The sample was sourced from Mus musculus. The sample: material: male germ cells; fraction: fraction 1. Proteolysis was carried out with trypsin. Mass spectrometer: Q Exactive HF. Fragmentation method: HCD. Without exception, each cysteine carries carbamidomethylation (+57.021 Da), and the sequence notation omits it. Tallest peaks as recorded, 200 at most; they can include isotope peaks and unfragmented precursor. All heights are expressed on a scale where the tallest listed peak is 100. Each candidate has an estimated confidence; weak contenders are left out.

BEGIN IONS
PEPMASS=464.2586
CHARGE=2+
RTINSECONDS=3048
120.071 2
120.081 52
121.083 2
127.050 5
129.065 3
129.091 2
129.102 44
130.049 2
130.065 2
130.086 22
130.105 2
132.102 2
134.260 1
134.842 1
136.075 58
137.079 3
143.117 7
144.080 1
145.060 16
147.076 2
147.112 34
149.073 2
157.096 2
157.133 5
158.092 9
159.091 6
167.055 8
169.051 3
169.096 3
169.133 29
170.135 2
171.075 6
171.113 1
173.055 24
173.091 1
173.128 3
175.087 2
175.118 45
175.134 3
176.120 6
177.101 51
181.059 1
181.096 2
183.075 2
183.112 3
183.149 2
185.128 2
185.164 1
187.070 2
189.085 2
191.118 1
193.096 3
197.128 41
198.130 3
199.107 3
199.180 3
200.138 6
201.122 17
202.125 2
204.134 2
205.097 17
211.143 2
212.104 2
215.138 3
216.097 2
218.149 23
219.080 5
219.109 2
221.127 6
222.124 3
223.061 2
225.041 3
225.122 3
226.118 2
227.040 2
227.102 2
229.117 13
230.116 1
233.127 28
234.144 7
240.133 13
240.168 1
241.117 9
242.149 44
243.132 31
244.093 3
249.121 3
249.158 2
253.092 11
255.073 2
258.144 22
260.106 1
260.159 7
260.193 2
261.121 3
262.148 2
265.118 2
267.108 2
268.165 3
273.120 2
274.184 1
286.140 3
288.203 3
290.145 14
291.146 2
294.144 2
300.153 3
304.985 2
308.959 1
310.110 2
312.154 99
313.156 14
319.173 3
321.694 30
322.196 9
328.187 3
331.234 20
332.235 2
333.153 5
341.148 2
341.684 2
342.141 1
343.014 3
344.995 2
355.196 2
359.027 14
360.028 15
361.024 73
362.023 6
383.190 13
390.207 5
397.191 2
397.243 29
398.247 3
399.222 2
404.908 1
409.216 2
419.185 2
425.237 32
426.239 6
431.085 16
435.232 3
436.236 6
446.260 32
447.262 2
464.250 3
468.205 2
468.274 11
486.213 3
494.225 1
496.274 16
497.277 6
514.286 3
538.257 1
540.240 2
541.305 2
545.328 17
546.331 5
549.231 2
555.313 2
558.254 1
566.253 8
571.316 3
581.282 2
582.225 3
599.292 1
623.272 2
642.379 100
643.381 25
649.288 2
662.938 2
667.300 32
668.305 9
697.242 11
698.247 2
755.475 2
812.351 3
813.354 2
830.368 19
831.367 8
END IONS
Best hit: N[Deamidated]GLPVDIAK (near certain, 98%)
Bonds covered: 7 of 8
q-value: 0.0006
Protein: Coiled-coil and C2 domain-containing protein 1A (Cc2d1a, Q8K1A6)
Location: 532-540
Precursor neutral mass: 926.503 Da
Residues whose order the peaks leave open: N1-G2
Labelled peaks: 129.102 y1-H2O, 130.086 y1-NH3, 145.060 a2, 147.112 y1, 173.055 b2, 200.138 y2-H2O, 201.122 y2-NH3, 202.125 y2-NH3 13C, 218.149 y2, 258.144 a3, 268.165 internal GLP, 286.140 b3, 300.153 internal DIA, 312.154 internal PVD, 313.156 internal PVD 13C, 321.694 y6++, 322.196 y6++ 13C, 328.187 internal VDI, 331.234 y3, 332.235 y3 13C, 355.196 a4, 383.190 b4, 399.222 internal VDIA, 425.237 internal LPVD, 426.239 internal LPVD 13C, 446.260 y4, 447.262 y4 13C, 496.274 internal PVDIA, 497.277 internal PVDIA 13C, 545.328 y5, 546.331 y5 13C, 642.379 y6, 643.381 y6 13C